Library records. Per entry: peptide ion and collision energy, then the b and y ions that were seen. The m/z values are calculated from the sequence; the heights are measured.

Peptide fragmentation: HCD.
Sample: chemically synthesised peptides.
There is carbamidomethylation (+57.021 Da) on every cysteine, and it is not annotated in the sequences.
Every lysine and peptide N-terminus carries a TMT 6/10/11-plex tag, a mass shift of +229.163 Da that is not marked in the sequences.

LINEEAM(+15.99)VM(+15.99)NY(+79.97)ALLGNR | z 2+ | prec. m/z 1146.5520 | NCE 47
• 175.119 33 = y1
• 289.162 7 = y2
• 343.254 100 = b1
• 346.183 20 = y3
• 456.338 37 = b2
• 459.267 15 = y4
• 570.381 28 = b3
• 572.352 9 = y5
• 643.389 9 = y6
• 699.424 28 = b4
• 828.466 34 = b5
• 886.418 3 = y7
• 899.504 24 = b6
• 1000.461 3 = y8
• 1046.539 2 = b7

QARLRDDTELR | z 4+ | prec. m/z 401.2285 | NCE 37
• 175.119 100 = y1
• 285.522 7 = b5^3+
• 288.203 76 = y2
• 293.187 15 = b3^2+
• 323.865 24 = b6^3+
• 349.729 4 = b4^2+
• 358.229 26 = b1
• 362.207 46 = b7^3+
• 395.889 7 = b8^3+
• 417.246 26 = y3
• 429.266 17 = b2
• 438.904 13 = b9^3+
• 476.598 3 = b10^3+
• 485.293 7 = b6^2+
• 509.270 14 = y8^2+
• 518.293 37 = y4
• 542.807 4 = b7^2+
• 587.320 2 = y9^2+
• 593.331 5 = b8^2+
• 633.320 10 = y5
• 657.852 2 = b9^2+
• 748.347 6 = y6

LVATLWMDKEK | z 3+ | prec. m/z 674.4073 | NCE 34
• 343.254 31 = b1
• 376.276 20 = y1
• 431.792 100 = y3^2+
• 442.323 17 = b2
• 505.318 7 = y2
• 513.360 11 = b3
• 554.825 11 = y5^2+
• 614.407 13 = b4
• 647.865 16 = y6^2+
• 704.407 11 = y7^2+
• 727.492 14 = b5
• 754.931 10 = y8^2+
• 758.952 5 = b9^2+
• 790.450 23 = y9^2+
• 823.473 9 = b10^2+
• 839.984 27 = y10^2+
• 862.576 3 = y3
• 913.571 4 = b6
• 977.603 4 = y4
• 1108.644 3 = y5
• 1159.638 13 = b8
• 1294.723 1 = y6

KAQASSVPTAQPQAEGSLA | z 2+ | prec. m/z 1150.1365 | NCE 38
• 203.139 6 = y2
• 290.171 1 = y3
• 347.193 2 = y4
• 476.235 2 = y5
• 547.272 5 = y6
• 587.428 47 = b1
• 658.465 22 = b2
• 664.901 30 = b9^2+
• 675.331 1 = y7
• 700.419 21 = b10^2+
• 764.448 34 = b11^2+
• 772.384 28 = y8
• 786.524 32 = b3
• 812.975 1 = b12^2+
• 857.561 27 = b4
• 877.004 3 = b13^2+
• 912.523 1 = b14^2+
• 944.593 27 = b5
• 1031.625 87 = b6
• 1130.693 100 = b7
• 1169.580 1 = y12
• 1227.746 2 = b8
• 1328.794 14 = b9
• 1399.831 16 = b10
• 1527.890 22 = b11